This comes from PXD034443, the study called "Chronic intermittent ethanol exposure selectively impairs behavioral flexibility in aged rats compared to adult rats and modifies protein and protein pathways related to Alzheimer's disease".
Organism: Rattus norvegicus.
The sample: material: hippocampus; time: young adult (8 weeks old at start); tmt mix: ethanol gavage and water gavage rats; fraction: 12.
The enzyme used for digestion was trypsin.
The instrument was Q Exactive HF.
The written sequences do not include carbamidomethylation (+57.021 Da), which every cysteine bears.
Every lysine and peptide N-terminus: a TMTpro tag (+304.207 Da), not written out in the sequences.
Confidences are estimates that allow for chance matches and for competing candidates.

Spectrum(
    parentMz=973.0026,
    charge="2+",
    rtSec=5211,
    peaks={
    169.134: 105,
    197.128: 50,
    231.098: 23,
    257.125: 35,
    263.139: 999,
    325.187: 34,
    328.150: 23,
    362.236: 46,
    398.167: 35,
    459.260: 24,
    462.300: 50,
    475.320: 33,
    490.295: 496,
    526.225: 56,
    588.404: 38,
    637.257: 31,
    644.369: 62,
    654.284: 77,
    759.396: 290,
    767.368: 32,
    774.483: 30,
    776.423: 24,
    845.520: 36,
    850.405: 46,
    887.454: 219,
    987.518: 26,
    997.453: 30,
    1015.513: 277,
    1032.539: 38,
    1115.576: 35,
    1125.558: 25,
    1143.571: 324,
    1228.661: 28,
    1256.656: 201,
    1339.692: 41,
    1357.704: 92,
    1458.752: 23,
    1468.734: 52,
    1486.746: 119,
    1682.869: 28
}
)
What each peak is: 263.139 y2, 459.260 y4, 362.236 b1, 490.295 b2, 644.369 b4, 759.396 b5, 887.454 b6, 1015.513 b7, 1143.571 b8, 1256.656 b9, 1357.704 b10, 1486.746 b11, 1682.869 b13, 1125.558 b8-H2O, 1339.692 b10-H2O, 1468.734 b11-H2O, 462.300 a2, 987.518 a7, 1115.576 a8, 1228.661 a9, 1458.752 a11, 169.134 PV-CO internal, 197.128 PV internal, 231.098 TE internal, 257.125 QQ internal, 328.150 TEP internal, 398.167 QPGD internal, 526.225 PGDQQ internal, 654.284 PGDQQQ internal
Best hit: GQPGDQQQLTEPVPF
Confidence: very strong, 99%
Alternative assignments: nothing close
Modified residues: only the fixed ones
Calculated monoisotopic mass: 1943.9913 Da
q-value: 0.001
Taxon: Rattus norvegicus
Peptide ends: one end was not made by the enzyme